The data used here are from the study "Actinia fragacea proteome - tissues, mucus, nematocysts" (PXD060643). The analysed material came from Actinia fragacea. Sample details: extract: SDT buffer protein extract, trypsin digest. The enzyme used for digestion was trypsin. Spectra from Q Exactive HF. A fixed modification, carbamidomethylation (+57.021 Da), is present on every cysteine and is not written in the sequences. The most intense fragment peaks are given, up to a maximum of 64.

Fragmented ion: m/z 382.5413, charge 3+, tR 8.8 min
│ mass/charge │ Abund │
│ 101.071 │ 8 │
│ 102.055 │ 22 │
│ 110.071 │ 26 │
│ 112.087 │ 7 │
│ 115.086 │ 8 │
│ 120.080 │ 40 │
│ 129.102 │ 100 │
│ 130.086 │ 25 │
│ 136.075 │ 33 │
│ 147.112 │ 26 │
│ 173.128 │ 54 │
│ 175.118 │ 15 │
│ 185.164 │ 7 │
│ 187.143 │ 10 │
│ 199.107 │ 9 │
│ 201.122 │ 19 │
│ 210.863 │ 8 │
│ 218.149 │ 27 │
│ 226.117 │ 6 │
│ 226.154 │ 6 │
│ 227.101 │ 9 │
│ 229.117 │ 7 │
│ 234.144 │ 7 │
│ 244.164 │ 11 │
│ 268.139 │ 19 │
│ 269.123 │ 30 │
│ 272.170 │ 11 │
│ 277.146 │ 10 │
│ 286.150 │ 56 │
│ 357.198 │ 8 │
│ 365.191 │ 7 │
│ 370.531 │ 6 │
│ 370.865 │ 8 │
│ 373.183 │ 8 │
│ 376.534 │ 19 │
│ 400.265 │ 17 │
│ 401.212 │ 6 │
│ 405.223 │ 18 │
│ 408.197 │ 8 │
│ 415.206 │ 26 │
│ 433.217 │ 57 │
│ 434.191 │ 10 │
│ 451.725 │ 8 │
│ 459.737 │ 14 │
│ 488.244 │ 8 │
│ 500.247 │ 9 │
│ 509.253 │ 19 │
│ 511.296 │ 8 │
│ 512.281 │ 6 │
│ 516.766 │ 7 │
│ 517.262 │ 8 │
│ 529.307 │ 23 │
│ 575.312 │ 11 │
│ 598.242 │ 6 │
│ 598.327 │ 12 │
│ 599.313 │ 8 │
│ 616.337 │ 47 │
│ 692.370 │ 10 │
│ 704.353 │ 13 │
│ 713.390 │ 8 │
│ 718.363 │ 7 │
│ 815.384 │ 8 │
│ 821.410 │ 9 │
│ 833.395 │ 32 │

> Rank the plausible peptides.
  ERFPSERPK | high

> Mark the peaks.
y1 147.112 | y2 244.164 | y3 400.265 | y4 529.307 | y5 616.337 | y6 713.390 | y6 2+ 357.198 | b2 286.150 | b3 433.217 | b7 2+ 451.725 | b8 2+ 500.247 | y1-H2O 129.102 | y1-NH3 130.086 | y2-H2O 226.154 | y4-H2O 511.296 | y4-NH3 512.281 | y5-H2O 598.327 | y5-NH3 599.313 | b2-H2O 268.139 | b2-NH3 269.123 | b3-H2O 415.206 | a1 102.055 | a3 405.223 | precursor-H2O 3+ 376.534 | internal SER 373.183 | R-NH3 immonium 112.087 | F immonium 120.080

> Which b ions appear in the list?
b2, b3, b7 and b8.